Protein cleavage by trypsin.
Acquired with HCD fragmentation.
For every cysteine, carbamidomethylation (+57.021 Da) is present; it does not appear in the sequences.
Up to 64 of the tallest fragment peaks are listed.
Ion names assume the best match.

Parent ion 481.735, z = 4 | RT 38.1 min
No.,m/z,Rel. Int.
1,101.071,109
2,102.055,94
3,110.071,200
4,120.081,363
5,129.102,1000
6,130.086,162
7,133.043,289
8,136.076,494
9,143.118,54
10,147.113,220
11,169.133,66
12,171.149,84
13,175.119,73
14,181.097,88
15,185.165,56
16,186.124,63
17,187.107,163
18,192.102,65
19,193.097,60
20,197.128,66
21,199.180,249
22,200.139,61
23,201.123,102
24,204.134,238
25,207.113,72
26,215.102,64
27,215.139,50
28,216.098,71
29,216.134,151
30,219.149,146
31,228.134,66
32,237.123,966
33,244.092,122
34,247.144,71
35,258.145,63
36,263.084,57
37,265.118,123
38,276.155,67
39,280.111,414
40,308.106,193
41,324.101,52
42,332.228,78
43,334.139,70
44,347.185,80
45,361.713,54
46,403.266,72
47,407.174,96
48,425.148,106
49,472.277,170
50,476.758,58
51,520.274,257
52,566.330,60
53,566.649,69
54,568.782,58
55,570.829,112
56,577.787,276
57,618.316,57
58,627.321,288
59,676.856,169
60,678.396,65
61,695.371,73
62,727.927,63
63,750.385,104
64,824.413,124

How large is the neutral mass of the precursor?
Neutral mass = 4 × (m/z − 1.00728) = 1922.911 Da.

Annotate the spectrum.
mz,ion
147.11,y1 +K
204.13,y2 +G
332.23,y3 +K
403.27,y4 +A
566.33,y5 +Y
695.37,y6 +E
824.41,y7 +E
476.76,y8++ +K
520.27,y9++ +S
347.19,y9+++
577.79,y10++ +D
627.32,y11++ +V
676.86,y12++ +V
750.39,y13++ +F
265.12,b2 +TY
425.15,b3 +C
129.10,y1-H2O
130.09,y1-NH3
186.12,y2-H2O
187.11,y2-NH3
568.78,y10-H2O++
618.32,y11-H2O++
237.12,a2
200.14,internal-AK
215.10,internal-VD
216.13,internal-SK
219.15,internal-FV-CO
247.14,internal-FV
258.15,internal-KE
280.11,internal-CF-CO
308.11,internal-CF
324.10,internal-YC
407.17,internal-CFV
102.06,imm E
120.08,imm F
133.04,imm C(cam)
136.08,imm Y

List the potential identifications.
TYCFVVDSKEEYAKGK
ID confidence: 99%

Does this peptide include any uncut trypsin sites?
Uncut after K9 and K14; total 2.